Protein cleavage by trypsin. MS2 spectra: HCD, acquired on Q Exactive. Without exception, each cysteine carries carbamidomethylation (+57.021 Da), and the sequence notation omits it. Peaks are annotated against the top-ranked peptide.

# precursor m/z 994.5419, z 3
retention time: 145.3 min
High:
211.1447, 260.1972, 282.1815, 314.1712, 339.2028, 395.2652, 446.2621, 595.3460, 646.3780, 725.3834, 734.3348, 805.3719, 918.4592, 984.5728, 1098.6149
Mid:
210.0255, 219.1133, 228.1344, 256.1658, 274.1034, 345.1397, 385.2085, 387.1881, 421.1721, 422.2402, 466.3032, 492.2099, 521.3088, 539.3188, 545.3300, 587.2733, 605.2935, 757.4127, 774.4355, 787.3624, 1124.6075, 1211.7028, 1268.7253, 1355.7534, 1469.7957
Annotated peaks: 211.1447 int. IP | 219.1133 b2 | 228.1344 int. LN | 256.1658 int. ALA | 260.1972 y2 | 274.1034 int. SDA | 282.1815 int. AIP | 314.1712 int. ALE | 339.2028 int. PIQ | 385.2085 int. ALEA | 387.1881 int. SDAL | 395.2652 int. AIPL | 421.1721 b4 | 446.2621 y4 | 466.3032 int. PLALA | 492.2099 b5 | 539.3188 int. PIQTV | 545.3300 y5 | 595.3460 int. PLALAE | 605.2935 b6 | 646.3780 y6 | 734.3348 b7 | 757.4127 y7-NH3 | 774.4355 y7 | 787.3624 b8-H2O | 805.3719 b8 | 918.4592 b9 | 984.5728 y9 | 1098.6149 y10 | 1211.7028 y11 | 1268.7253 y12 | 1355.7534 y13 | 1469.7957 y14
Putative peptide: AFSDALEAIPLALAENSGLNPIQTVADIK
Assignment confidence: 90%
Also possible: n/a
Modified residues: none; Elemental formula: C133H217N33O44; Monoisotopic mass: 2980.5757 Da; Precursor mass error: +9.4 ppm; Explained intensity: 88%; Order not shown by the fragments: A1-F2, S3-D4, P10-E15, P21-I22, A26-D27, I28-K29